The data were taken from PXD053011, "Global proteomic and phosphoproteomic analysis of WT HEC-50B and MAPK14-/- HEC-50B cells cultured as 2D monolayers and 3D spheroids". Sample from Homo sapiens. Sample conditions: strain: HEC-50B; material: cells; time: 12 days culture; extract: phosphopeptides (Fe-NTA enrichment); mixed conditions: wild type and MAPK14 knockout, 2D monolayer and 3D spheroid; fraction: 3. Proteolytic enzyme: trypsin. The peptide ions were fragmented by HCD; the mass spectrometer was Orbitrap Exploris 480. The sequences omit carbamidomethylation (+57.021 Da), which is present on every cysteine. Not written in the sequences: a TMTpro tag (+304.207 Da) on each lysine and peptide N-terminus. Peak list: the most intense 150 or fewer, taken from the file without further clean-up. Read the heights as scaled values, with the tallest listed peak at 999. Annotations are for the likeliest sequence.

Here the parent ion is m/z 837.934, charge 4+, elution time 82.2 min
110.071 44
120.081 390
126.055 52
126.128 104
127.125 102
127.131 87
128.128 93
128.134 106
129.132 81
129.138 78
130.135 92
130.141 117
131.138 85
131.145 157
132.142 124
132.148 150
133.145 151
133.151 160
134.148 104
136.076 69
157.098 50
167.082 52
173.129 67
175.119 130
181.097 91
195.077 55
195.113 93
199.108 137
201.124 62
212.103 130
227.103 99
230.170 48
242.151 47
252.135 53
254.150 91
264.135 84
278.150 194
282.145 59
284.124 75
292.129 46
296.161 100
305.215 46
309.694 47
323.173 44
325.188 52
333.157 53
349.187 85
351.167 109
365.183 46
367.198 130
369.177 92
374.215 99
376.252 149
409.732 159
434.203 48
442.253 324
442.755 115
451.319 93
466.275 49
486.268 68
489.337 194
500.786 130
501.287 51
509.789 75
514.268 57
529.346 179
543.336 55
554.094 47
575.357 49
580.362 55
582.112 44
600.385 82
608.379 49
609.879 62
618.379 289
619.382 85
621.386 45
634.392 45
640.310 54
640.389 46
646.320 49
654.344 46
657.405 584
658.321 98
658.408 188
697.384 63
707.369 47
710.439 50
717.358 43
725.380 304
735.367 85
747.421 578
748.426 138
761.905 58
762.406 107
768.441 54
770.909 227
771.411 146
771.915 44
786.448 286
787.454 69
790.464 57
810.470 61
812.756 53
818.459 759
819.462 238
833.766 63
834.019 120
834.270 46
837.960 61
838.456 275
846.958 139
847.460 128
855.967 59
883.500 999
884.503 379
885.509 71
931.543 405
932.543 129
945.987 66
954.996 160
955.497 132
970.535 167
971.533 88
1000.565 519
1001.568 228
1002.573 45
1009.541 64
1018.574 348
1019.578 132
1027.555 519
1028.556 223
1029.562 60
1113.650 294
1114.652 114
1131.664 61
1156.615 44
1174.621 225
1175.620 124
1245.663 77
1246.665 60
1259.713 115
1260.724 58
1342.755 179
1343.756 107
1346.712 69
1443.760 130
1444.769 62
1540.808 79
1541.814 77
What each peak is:
175.119  y1 +R
529.346  y5
600.385  y6 +A
657.405  y7 +G
786.448  y8 +E
883.500  y9 +P
442.253  y9²⁺
970.535  y10 +S
1027.555  y11 +G
1174.621  y12 +F
1245.663  y13 +A
1346.712  y14 +T
1443.760  y15 +P
1540.808  y16 +P
770.909  y16²⁺
954.996  y20²⁺
376.252  b1 +A
489.337  b2 +L
618.379  b3 +E
747.421  b4 +E
818.459  b5 +A
931.543  b6 +L
1018.574  b7 +S
1131.664  b8 +I
1259.713  b9 +Q
768.441  y8-H2O
1009.541  y11-H2O
1156.615  y12-H2O
761.905  y16-H2O²⁺
945.987  y20-H2O²⁺
1000.565  b7-H2O
1113.650  b8-H2O
1342.755  b10-H3PO4
790.464  a5
173.129  int(LS-CO)
181.097  int(PT-H2O)
195.113  int(PP)
199.108  int(PT)
201.124  int(LS)
227.103  int(PE)
242.151  int(IQ)
264.135  int(PPS-H2O)
278.150  int(PPT-H2O)
282.145  int(PPS)
284.124  int(PEG)
292.129  int(FGS)
296.161  int(PPT)
367.198  int(PPTA)
369.177  int(PPSS)
514.268  int(PPTAF)
120.081  immonium F
305.215  intact tag
126.128  reporter
127.125  reporter
127.131  reporter
128.128  reporter
128.134  reporter
129.132  reporter
129.138  reporter
130.135  reporter
130.141  reporter
131.138  reporter
131.145  reporter
132.142  reporter
132.148  reporter
133.145  reporter
133.151  reporter
134.148  reporter
442.755  y9²⁺ M+1
619.382  b3 M+1
658.408  y7 M+1
748.426  b4 M+1
762.406  y16-H2O²⁺ M+1
771.411  y16²⁺ M+1
771.915  y16²⁺ M+2
787.454  y8 M+1
819.462  b5 M+1
884.503  y9 M+1
885.509  y9 M+2
932.543  b6 M+1
955.497  y20²⁺ M+1
971.533  y10 M+1
1001.568  b7-H2O M+1
1002.573  b7-H2O M+2
1019.578  b7 M+1
1028.556  y11 M+1
1029.562  y11 M+2
1114.652  b8-H2O M+1
1175.620  y12 M+1
1246.665  y13 M+1
1260.724  b9 M+1
1343.756  b10-H3PO4 M+1
1444.769  y15 M+1
1541.814  y16 M+1
Candidate: ALEEALSIQT[+79.9663]PPSSPPTAFGSPEGAGALLR
Match probability: 75%
Lower-ranked matches: ALEEALSIQTPPSS[+79.9663]PPTAFGSPEGAGALLR (confidence 20%); ALEEALSIQTPPS[+79.9663]SPPTAFGSPEGAGALLR (confidence 5%)
The doubt is over which residue is modified.
Observed mass: 3347.707 Da